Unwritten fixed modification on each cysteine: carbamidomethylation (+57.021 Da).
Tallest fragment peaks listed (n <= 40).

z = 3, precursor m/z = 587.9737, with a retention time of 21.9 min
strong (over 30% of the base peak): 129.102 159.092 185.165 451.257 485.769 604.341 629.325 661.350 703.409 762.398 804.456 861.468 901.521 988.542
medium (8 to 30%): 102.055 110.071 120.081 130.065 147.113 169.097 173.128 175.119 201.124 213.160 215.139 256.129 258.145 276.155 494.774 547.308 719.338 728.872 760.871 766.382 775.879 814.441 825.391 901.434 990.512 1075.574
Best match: KKAEWEEVTNTAVEK
Estimated confidence: very strong, 99%
Mods: none
Formula: C77H124N20O27
Matched intensity: 33%
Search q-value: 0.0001
Protein: Titin (TTN, Q8WZ42)
Position in protein: 16469-16483
Species: Homo sapiens
Neutral mass: 1760.899 Da
Fragment annotation: 762.398 y(7) | 129.102 b(2)^2+ | 661.350 y(6) | 159.092 imm W | 861.468 y(8) | 901.434 b(7) | 547.308 y(5) | 102.055 imm E | 147.113 y(1) | 990.512 y(9) | 276.155 y(2) | 258.145 y(2)-18

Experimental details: The biological material was derived from Homo sapiens. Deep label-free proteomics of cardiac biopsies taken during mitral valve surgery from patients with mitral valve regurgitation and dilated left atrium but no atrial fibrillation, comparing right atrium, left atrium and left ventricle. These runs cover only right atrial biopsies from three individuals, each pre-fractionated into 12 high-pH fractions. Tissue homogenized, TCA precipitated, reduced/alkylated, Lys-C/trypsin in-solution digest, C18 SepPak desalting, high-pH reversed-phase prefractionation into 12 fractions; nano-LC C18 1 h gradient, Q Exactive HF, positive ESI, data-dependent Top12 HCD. Recorded for this sample: material: right atrium biopsy; clinical group: mitral valve regurgitation; fraction: 8. Peptides were generated by digestion with trypsin. The fragments were produced by HCD.